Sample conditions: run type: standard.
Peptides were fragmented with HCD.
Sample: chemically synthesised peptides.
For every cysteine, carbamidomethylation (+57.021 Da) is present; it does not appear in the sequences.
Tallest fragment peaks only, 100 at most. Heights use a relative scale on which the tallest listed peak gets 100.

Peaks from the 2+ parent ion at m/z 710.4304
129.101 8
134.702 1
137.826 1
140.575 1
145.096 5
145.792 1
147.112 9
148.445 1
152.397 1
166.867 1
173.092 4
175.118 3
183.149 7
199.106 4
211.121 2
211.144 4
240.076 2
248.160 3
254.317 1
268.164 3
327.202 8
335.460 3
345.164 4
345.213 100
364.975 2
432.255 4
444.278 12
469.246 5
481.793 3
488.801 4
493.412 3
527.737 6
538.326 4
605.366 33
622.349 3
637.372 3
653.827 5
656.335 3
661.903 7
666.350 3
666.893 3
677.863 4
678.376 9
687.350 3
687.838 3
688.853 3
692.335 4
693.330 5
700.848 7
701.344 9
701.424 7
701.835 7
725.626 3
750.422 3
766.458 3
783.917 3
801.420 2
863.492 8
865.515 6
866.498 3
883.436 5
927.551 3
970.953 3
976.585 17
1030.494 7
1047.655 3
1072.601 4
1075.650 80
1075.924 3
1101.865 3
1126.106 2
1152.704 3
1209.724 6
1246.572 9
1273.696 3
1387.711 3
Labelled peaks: 147.11 -> y1, 248.16 -> y2, 345.21 -> y3, 444.28 -> y4, 927.55 -> y8, 1152.70 -> y10, 1209.72 -> y11, 605.37 -> y11++, 661.90 -> y12++, 211.14 -> b2, 268.16 -> b3, 622.35 -> b6, 750.42 -> b7, 863.49 -> b8, 432.26 -> b8++, 976.59 -> b9, 488.80 -> b9++, 1075.65 -> b10, 538.33 -> b10++, 637.37 -> b12++, 129.10 -> y1-H2O, 327.20 -> y3-H2O, 183.15 -> a2, 1047.66 -> a10, 701.42 -> p-H2O++, 199.11 -> internal-PT
Sequences that fit:
1. PLGPKEQIIVPTK: 0.99
Modifications: none; Formula: C66H114N16O18; Explained intensity: 66%; Neutral mass: 1418.846 Da; Residues the ladder does not order: P4-K5